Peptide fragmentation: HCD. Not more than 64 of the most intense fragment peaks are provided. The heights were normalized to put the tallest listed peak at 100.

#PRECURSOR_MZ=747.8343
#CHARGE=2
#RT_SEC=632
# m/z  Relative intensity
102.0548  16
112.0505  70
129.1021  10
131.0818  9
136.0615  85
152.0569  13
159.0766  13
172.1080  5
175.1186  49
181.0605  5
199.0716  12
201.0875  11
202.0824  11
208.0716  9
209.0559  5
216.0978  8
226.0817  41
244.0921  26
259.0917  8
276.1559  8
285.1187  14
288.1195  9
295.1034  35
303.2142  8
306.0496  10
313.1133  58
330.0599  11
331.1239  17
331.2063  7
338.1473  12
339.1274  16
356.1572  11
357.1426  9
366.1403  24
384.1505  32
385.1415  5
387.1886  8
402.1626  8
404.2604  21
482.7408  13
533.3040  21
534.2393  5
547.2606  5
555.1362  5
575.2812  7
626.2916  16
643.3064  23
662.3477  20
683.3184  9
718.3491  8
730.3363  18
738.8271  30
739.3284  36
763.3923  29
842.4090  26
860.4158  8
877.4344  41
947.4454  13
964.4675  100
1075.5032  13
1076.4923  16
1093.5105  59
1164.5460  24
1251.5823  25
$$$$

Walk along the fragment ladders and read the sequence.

The precursor ion (m/z 747.8343, charge 2+) has a neutral mass of 1493.654 Da.

y ions read from the C-terminal end; the starting point is water plus a proton (19.018):
y1 175.1186: +156.1008 = R
y2 303.2142: +128.0956 = K
y3 404.2604: +101.0462 = T
y4 533.3040: +129.0436 = E
y5 662.3477: +129.0437 = E
y6 763.3923: +101.0446 = T
y7 877.4344: +114.0421 = N
y8 964.4675: +87.0331 = S
y9 1093.5105: +129.0430 = E
y10 1164.5460: +71.0355 = A
y11 1251.5823: +87.0363 = S
Beyond the last y ion, up to the whole peptide (MH+): 243.08 = a gap that fits D + Q, or E + N (order open)

Stepping through the b ions from the N-terminus, beginning from a proton (1.007):
b2 244.0921: +243.0848 = a gap that fits D + Q, or E + N, or G + W (order open)
b3 331.1239: +87.0318 = S
b4 402.1626: +71.0387 = A

These steps get as far as [243.0848]SAESNTEETKR, leaving the gaps open.

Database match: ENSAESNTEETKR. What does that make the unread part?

EN accounts for the 243.0848 gap (calc. 243.086).
Whole peptide: calculated 1493.659 Da, measured 1493.654.

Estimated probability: 99%
What each peak is: {"102.0548": "a1", "131.0818": "internal SA-CO", "159.0766": "internal SA", "175.1186": "y1", "201.0875": "internal AE", "202.0824": "internal NS", "216.0978": "a2", "226.0817": "b2-H2O", "244.0921": "b2", "259.0917": "internal EE", "288.1195": "internal SAE", "303.2142": "y2", "313.1133": "b3-H2O", "331.1239": "b3", "384.1505": "b4-H2O", "402.1626": "b4", "404.2604": "y3", "482.7408": "y8++", "533.3040": "y4", "547.2606": "y9++", "626.2916": "y11++", "662.3477": "y5", "683.3184": "y12++", "738.8271": "parent-H2O++", "739.3284": "parent-NH3++", "763.3923": "y6", "860.4158": "y7-NH3", "877.4344": "y7", "947.4454": "y8-NH3", "964.4675": "y8", "1075.5032": "y9-H2O", "1076.4923": "y9-NH3", "1093.5105": "y9", "1164.5460": "y10", "1251.5823": "y11"}